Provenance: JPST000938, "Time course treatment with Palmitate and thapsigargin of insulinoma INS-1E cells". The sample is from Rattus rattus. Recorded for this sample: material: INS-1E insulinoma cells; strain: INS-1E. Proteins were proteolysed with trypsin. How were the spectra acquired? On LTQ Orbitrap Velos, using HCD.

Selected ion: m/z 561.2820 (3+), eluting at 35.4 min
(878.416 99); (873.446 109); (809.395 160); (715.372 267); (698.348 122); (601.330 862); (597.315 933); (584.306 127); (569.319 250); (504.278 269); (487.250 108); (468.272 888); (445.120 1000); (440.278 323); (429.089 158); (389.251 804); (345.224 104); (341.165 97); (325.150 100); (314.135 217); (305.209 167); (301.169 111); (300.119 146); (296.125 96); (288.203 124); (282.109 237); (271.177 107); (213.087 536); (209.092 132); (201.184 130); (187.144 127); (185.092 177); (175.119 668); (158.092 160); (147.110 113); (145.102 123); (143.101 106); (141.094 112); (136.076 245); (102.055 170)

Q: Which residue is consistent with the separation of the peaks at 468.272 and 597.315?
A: For a gap of 129.043, the match is glutamate (E), with residue mass 129.043.

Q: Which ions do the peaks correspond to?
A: 175.119 y1 +R; 288.203 y2 +L; 389.251 y3 +T; 504.278 y4 +D; 601.330 y5 +P; 301.169 y5++; 715.372 y6 +N; 873.446 y8 +SA; 468.272 b1 +[iTRAQ8plex]-Y; 597.315 b2 +E; 809.395 b4 +PD; 158.092 y1-NH3; 271.177 y2-NH3; 487.250 y4-NH3; 584.306 y5-NH3; 698.348 y6-NH3; 878.416 b5-H2O; 440.278 a1; 569.319 a2; 185.092 internal-PD-CO; 213.087 internal-PD; 282.109 internal-PDS-H2O; 296.125 internal-PDT-H2O; 300.119 internal-PDS; 314.135 internal-PDT; 102.055 imm. E; 136.076 imm. Y; 305.209 cleaved tag

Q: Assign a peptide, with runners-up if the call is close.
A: [iTRAQ8plex]-YEPDSANPDTLR
Conf.: confident

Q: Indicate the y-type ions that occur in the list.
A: y1, y2, y3, y4, y5, y6 and y8.

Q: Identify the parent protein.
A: tRNA (cytosine(34)-C(5))-methyltransferase (Nsun2, D4A3S8, Rattus norvegicus), residues 685 to 696.

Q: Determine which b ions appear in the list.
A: b1, b2 and b4.